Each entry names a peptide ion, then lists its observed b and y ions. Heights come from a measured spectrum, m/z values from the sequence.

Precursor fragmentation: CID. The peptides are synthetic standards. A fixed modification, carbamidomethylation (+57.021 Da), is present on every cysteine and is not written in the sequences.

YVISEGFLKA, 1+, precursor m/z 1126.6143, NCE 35
331.234 (5) y3
376.223 (8) b3
478.302 (15) y4
535.324 (41) y5
592.298 (21) b5
649.319 (6) b6
664.366 (30) y6
751.398 (100) y7
796.388 (59) b7
864.483 (55) y8
909.472 (55) b8
1037.567 (14) b9

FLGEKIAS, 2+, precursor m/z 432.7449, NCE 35
177.087 (3) y2
261.160 (37) b2
302.669 (1) y6++
318.181 (2) b3
359.211 (6) y7++
380.224 (4) b7++
418.266 (5) y4
547.309 (2) y5
604.330 (100) y6
688.403 (4) b6
717.414 (5) y7
759.440 (10) b7

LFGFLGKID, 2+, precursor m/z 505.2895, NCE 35
247.129 (4) y2
261.160 (36) b2
318.181 (9) b3
375.224 (4) y3
382.229 (4) b7++
432.245 (51) y4
438.771 (10) b8++
448.747 (9) y8++
465.250 (19) b4
545.329 (36) y5
578.334 (28) b5
635.355 (10) b6
692.398 (26) y6
749.419 (100) y7
763.450 (13) b7
876.534 (32) b8
896.488 (4) y8

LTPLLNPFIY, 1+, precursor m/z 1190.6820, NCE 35
538.360 (3) b5
539.286 (13) y4
652.403 (18) b6
653.329 (11) y5
749.456 (2) b7
766.413 (3) y6
879.497 (8) y7
896.524 (17) b8
976.550 (43) y8
1009.608 (100) b9
1077.598 (1) y9

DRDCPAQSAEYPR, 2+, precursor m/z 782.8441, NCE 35
272.135 (4) b2
387.162 (7) b3
435.235 (14) y3
547.193 (3) b4
564.278 (1) y4
635.315 (2) y5
715.283 (1) b6
722.347 (6) y6
725.331 (100) y12++
843.341 (3) b7
850.405 (3) y7
921.442 (2) y8
1001.411 (3) b9
1018.495 (15) y9
1130.453 (23) b10
1178.526 (18) y10
1293.516 (13) b11

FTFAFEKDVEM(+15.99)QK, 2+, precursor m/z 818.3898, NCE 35
249.123 (14) b2
275.171 (9) y2
383.176 (9) y6++
396.192 (14) b3
422.207 (45) y3
447.223 (23) y7++
467.229 (27) b4
493.735 (5) b8++
543.269 (9) b9++
551.249 (36) y4
585.279 (23) y9++
607.790 (9) b10++
614.297 (18) b5
620.798 (23) y10++
650.318 (77) y5
694.332 (95) y11++
743.340 (45) b6
744.856 (32) y12++
745.337 (23) b12++
765.345 (100) y6
871.435 (14) b7
893.440 (77) y7
986.462 (64) b8
1022.482 (59) y8
1085.530 (27) b9
1169.551 (77) y9
1214.573 (68) b10
1240.588 (18) y10
1361.608 (14) b11
1387.656 (9) y11
1489.667 (14) b12

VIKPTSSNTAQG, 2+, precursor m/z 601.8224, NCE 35
204.098 (15) y2
213.160 (8) b2
275.135 (2) y3
341.255 (13) b3
376.183 (3) y4
414.235 (4) b8++
464.759 (4) b9++
490.226 (6) y5
495.746 (10) y10++
500.277 (11) b10++
539.355 (8) b5
552.288 (6) y11++
564.306 (53) b11++
577.258 (4) y6
626.387 (6) b6
664.290 (5) y7
713.419 (5) b7
827.462 (8) b8
862.390 (100) y9
928.510 (14) b9
990.485 (40) y10
999.547 (87) b10

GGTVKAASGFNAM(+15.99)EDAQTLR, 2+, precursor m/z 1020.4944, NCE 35
389.251 (13) y3
443.261 (7) b5
514.298 (33) b6
517.309 (13) y4
585.336 (33) b7
588.346 (100) y5
672.367 (27) b8
703.373 (33) y6
729.389 (13) b9
832.416 (27) y7
863.415 (60) y16++
876.457 (27) b10
912.949 (13) y17++
963.473 (13) y18++
979.451 (100) y8
990.500 (33) b11
991.984 (13) y19++
1050.488 (33) y9
1061.537 (27) b12
1164.531 (53) y10
1208.573 (13) b13
1311.600 (27) y11
1337.615 (13) b14
1368.621 (67) y12
1452.642 (53) b15
1455.653 (87) y13
1526.690 (67) y14
1597.728 (60) y15
1651.738 (13) b17
1865.870 (13) b19

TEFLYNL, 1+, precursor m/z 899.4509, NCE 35
378.166 (32) b3
409.208 (23) y3
491.250 (49) b4
522.292 (23) y4
654.313 (100) b5
669.361 (53) y5
768.356 (78) b6

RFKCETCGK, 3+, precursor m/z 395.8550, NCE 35
147.113 (7) y1
152.592 (2) b2++
204.134 (5) y2
296.655 (12) b4++
304.177 (12) b2
361.176 (10) b5++
364.165 (15) y3
377.647 (100) y6++
432.272 (39) b3
441.694 (10) y7++
465.213 (34) y4
491.715 (7) b7++
515.228 (5) y8++
520.226 (20) b8++
594.255 (24) y5
754.286 (5) y6

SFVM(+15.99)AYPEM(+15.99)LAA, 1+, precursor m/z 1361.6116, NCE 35
647.307 (100) y6
715.312 (9) b6
810.370 (19) y7
812.365 (2) b7
881.407 (6) y8
941.407 (6) b8
1028.443 (4) y9
1088.443 (16) b9
1201.527 (62) b10
1272.564 (89) b11
1274.580 (1) y11

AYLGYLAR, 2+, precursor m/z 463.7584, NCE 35
175.119 (6) y1
235.108 (58) b2
246.156 (8) y2
346.708 (17) y6++
348.192 (34) b3
359.240 (14) y3
405.213 (10) b4
428.240 (5) y7++
522.303 (17) y4
568.277 (10) b5
579.325 (90) y5
681.361 (6) b6
692.409 (100) y6
752.398 (4) b7

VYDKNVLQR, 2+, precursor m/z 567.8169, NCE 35
175.119 (6) y1
263.139 (9) b2
303.178 (12) y2
378.166 (11) b3
379.238 (30) y6++
416.262 (35) y3
436.751 (43) y7++
506.261 (5) b4
515.330 (31) y4
518.283 (84) y8++
620.304 (10) b5
629.373 (100) y5
719.372 (9) b6
757.468 (32) y6
832.456 (6) b7
872.495 (63) y7
960.515 (6) b8
1035.558 (3) y8